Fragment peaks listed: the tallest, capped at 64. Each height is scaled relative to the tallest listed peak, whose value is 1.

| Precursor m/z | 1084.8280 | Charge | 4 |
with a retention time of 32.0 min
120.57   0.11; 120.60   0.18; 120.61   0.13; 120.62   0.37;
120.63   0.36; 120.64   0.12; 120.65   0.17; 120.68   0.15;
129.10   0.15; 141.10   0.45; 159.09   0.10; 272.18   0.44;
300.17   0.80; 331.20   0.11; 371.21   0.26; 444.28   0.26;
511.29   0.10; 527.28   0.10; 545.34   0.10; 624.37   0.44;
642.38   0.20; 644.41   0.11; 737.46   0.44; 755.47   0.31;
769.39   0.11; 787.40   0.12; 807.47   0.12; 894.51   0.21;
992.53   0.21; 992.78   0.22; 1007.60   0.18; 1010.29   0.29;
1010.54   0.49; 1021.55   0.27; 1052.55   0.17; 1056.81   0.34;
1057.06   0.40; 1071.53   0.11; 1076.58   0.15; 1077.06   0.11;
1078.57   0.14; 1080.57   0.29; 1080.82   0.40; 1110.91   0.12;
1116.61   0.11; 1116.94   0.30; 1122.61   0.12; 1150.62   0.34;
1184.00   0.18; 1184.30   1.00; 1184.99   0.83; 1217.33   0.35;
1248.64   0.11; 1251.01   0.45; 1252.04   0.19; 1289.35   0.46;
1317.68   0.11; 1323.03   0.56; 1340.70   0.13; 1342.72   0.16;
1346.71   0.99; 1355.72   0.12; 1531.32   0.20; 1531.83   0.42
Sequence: IWATDTVTTTGKPAALTLKPDRNEIKGDGYDLSYVTVAVR
Confidence: 90%
PTMs: none | Calculated mass: 4335.2751 Da | Share of listed intensity explained: 32% | Cleavages seen: 12 of 39 | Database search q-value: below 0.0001 | Species: Akkermansia muciniphila | Measured neutral mass: 4335.283 Da
Peaks accounted for:
* 159.09 = imm W
* 272.18 = a2
* 300.17 = b2
* 371.21 = b3
* 545.34 = y5
* 644.41 = y6
* 769.39 = b7-18
* 787.40 = b7
* 807.47 = y7
* 894.51 = y8
* 1007.60 = y9
* 1080.57 = p-17(4+)
* 1080.82 = p-17(4+) isotope
* 1116.61 = y31(3+)
* 1116.94 = y31(3+) isotope
* 1122.61 = y10
* 1342.72 = y12
* 1346.71 = y24-17(2+)
* 1531.32 = y28(2+)
* 1531.83 = y28(2+) isotope

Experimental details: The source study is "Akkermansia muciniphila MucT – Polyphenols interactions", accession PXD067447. Sample organism: Akkermansia muciniphila ATCC BAA-835. Conditions of this sample: strain: MucT (ATCC BAA-835); material: cells; medium: basal medium; treatment: vehicle control; time: 21 h. The proteins had been digested by trypsin. The instrument was Orbitrap Exploris 480, and the fragmentation method was HCD.